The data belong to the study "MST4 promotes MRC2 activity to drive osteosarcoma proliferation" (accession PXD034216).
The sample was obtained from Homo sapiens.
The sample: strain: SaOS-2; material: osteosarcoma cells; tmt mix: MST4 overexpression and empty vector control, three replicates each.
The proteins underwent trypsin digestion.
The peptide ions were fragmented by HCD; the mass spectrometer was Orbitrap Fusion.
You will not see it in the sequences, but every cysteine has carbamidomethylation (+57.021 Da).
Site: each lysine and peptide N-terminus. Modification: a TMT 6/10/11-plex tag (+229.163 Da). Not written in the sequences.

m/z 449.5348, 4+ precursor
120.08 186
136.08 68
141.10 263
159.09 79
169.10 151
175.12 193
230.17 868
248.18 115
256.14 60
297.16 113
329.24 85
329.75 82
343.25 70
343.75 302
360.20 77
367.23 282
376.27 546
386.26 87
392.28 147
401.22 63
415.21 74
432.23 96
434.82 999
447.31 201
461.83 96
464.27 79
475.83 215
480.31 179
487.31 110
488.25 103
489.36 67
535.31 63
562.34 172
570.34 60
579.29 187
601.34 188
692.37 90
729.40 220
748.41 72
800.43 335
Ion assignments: 376.27 y1; 447.31 y2; 562.34 y3; 748.41 y4; 367.23 b1; 480.31 b2; 475.83 b4^2; 159.09 imm. W; 230.17 tag ion
Best hit: HLLKPWDAK
Probability: 0.99
Mass error: -1.3 ppm; Intensity explained: 35%; Bond coverage: 7 of 8; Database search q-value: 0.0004; Species: Homo sapiens; Neutral mass: 1794.110 Da; Order taken from the database: L3-K4